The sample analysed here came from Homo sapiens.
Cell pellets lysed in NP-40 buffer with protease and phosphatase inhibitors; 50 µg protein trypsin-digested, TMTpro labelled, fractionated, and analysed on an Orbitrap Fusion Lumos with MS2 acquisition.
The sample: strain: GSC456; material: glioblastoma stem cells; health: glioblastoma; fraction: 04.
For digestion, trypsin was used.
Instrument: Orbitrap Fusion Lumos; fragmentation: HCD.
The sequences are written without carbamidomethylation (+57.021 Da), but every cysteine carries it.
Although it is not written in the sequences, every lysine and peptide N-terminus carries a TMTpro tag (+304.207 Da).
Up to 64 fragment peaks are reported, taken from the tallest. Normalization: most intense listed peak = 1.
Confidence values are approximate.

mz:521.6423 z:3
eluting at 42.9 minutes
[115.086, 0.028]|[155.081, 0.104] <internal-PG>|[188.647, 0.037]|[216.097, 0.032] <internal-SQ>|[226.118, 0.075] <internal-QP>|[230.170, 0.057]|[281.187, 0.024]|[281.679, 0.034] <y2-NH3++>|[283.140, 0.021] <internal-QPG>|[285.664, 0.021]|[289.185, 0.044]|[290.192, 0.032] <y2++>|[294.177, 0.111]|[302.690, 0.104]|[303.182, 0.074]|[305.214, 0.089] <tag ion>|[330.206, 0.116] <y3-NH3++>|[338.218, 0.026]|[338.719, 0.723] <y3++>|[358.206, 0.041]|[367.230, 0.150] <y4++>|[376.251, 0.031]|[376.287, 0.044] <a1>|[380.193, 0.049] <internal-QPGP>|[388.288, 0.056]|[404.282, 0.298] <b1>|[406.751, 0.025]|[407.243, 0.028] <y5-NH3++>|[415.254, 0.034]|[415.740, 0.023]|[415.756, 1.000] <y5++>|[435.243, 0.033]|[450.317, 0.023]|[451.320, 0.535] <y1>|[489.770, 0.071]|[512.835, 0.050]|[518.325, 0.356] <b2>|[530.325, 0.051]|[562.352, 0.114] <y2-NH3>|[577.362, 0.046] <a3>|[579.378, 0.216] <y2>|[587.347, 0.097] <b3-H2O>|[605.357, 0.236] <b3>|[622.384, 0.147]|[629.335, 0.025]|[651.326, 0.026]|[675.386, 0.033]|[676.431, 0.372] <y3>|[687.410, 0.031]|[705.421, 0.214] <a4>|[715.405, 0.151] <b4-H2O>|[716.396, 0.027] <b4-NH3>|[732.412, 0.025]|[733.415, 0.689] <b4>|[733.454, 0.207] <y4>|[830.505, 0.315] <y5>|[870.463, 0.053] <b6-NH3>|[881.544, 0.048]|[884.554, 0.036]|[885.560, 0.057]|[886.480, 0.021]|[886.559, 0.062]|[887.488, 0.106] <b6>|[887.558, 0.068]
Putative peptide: VNSQPGPQK, 99%
Chemical formula: C56[13C]14H117N15[15N]4O20; Calculated mass: 1561.9073 Da; Source protein: Ubiquitin-associated and SH3 domain-containing protein B (UBASH3B, Q8TF42); Protein positions: 375-383; Organism: Homo sapiens; Neutral mass: 1561.905 Da; Order not fixed by the main ion series: none